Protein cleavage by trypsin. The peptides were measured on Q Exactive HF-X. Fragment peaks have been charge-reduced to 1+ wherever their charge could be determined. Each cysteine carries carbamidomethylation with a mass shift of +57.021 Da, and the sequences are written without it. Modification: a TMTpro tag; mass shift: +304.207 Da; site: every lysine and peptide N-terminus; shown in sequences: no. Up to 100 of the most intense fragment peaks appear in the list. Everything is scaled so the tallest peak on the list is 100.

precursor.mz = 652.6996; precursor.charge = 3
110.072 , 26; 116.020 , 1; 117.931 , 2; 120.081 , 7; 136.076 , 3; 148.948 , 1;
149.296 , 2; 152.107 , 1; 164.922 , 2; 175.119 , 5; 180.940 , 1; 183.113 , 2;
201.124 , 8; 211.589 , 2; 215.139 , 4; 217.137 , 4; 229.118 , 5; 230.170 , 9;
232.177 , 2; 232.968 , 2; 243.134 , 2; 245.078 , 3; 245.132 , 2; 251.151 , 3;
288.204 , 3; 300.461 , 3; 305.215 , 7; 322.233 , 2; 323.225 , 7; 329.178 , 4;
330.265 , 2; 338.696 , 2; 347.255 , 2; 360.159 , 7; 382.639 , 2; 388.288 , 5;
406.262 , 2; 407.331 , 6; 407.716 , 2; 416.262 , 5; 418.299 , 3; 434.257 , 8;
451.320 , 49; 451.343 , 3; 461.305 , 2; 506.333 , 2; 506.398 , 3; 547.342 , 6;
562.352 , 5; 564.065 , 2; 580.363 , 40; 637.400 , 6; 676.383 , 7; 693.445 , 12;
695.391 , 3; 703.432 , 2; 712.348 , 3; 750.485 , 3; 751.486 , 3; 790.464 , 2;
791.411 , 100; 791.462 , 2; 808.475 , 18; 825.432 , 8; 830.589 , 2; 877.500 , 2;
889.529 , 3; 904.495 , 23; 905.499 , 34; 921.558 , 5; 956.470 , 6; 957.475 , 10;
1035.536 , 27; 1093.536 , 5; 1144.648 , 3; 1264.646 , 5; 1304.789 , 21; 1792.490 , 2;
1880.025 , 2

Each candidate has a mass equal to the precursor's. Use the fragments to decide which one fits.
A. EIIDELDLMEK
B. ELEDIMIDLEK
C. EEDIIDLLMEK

Answer: B (ELEDIMIDLEK).

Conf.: 99%
Fragment annotation: 451.320 -> y1; 580.363 -> y2; 693.445 -> y3; 808.475 -> y4; 921.558 -> y5; 434.257 -> b1; 547.342 -> b2; 676.383 -> b3; 791.411 -> b4; 904.495 -> b5; 1035.536 -> b6; 562.352 -> y2-H2O; 790.464 -> y4-H2O; 406.262 -> a1; 201.124 -> int DI-CO; 215.139 -> int LE-CO; 217.137 -> int IM-CO; 229.118 -> int DI; 243.134 -> int LE; 245.078 -> int ED; 245.132 -> int IM; 360.159 -> int DIM; 305.215 -> intact tag